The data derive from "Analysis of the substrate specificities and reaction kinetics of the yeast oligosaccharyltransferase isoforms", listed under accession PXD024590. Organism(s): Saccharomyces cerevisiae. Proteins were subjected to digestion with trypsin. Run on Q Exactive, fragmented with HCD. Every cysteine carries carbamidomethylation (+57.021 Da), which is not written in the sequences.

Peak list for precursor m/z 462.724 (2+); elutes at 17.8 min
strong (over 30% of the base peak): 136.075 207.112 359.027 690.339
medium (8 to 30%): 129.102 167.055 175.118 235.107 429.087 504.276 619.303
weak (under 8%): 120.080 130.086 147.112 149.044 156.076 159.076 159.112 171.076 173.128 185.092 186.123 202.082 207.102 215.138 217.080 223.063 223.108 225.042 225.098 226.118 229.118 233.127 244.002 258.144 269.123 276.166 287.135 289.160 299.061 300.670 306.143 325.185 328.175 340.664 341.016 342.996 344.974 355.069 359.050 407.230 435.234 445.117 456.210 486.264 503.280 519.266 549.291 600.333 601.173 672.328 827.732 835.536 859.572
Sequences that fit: {"YAADTVER": "probable"}
Bonds covered: 4 of 7
From protein: Putative uncharacterized oxidoreductase YDR541C (YDR541C, Q03049)
Position in protein: 116-123
Precursor neutral mass: 923.433 Da
Fragment matches: 136.075 [Y immonium] | 207.112 [a2] | 690.339 [y6] | 504.276 [y4] | 235.107 [b2] | 619.303 [y5] | 175.118 [y1] | 672.328 [y6-H2O] | 229.118 [internal-VE] | 287.135 [y2-NH3] | 486.264 [y4-H2O] | 306.143 [b3] | 217.080 [internal-DT]